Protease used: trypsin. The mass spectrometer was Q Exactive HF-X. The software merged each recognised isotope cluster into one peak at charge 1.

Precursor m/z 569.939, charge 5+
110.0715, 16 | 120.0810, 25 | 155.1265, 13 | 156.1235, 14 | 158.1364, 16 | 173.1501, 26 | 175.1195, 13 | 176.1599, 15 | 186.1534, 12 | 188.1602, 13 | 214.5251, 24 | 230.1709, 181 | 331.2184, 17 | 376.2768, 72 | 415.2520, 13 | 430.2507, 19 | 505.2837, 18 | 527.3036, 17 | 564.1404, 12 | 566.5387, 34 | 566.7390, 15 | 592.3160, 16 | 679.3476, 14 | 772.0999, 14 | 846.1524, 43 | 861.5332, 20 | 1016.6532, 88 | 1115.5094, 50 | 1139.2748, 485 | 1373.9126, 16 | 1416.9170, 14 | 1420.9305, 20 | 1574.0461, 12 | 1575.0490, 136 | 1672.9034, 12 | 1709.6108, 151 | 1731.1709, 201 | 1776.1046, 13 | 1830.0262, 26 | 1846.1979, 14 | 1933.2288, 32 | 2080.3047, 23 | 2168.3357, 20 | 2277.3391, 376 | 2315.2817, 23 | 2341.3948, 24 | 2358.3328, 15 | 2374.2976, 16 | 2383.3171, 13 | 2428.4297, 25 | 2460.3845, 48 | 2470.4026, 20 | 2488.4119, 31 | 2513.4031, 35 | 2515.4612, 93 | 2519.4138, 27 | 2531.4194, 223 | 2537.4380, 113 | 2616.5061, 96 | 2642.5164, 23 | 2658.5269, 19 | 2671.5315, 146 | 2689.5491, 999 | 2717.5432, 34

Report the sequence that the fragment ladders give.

Precursor: m/z 569.939; charge: 5+; neutral mass: 2844.659 Da.

The y-ion series, read from the C-terminus, with a start of 19.018 (water plus a proton):
y1 376.2768: +357.2590 = K(+229.16)
y ion 1016.6532: +640.3764 = an unassigned stretch
y ion 1373.9126: +357.2594 = K(+229.16)
y ion 1731.1709: +357.2583 = K(+229.16)
y ion 1846.1979: +115.0270 = D
y ion 1933.2288: +87.0309 = S
y ion 2080.3047: +147.0759 = F
y ion 2341.3948: +261.0901 = maybe C(+57.02) + T, or M(+15.99) + N; order not shown
y ion 2428.4297: +87.0349 = S
y ion 2515.4612: +87.0315 = S
Whole peptide (MH+) minus the last y ion: 330.20 = T with the terminal +229.16

b ions read from the N-terminal end; the starting point is a proton (1.007):
b1 331.2184: +330.2111 = T with the terminal +229.16
b3 505.2837: +174.0653 = a mass that would fit S + S
b4 592.3160: +87.0323 = S
b5 679.3476: +87.0316 = S
b ion 1115.5094: +436.1618 = an unassigned stretch
b ion 1830.0262: +714.5168 = a mass that would fit K(+229.16) + K(+229.16)
b ion 2470.4026: +640.3764 = an unassigned stretch
(MH+ - H2O) less the final b ion: 357.25 = K(+229.16)

Between the cleavages of b 679.3476 and y 2080.3047, by the precursor mass: 87.02 = S

That gives (tmt)-TSSSSSFSDK(tmt)K(tmt){640.3764}K(tmt); these steps do not settle the rest.

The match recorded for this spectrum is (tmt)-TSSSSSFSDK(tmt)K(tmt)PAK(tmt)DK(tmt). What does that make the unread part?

The gap of 640.3764 is PAK(tmt)D, calculated 640.375.
Its calculated mass is 2844.657 Da, and the precursor gives 2844.659.

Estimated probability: 99%
Annotation:
y7+ 1731.1709
tag ion 230.1709
y15+ 2515.4612
y5+ 1016.6532
y1+ 376.2768
b9+ 1115.5094
parent-NH3^5 566.5387
y9+ 1933.2288
b11+ 1830.0262
imm. F 120.0810
y14+ 2428.4297
y13+ 2341.3948
y10+ 2080.3047
b15+ 2470.4026
b3+ 505.2837
b1+ 331.2184
b4+ 592.3160
y6+ 1373.9126
parent-NH3^5 iso1 566.7390
b5+ 679.3476
y8+ 1846.1979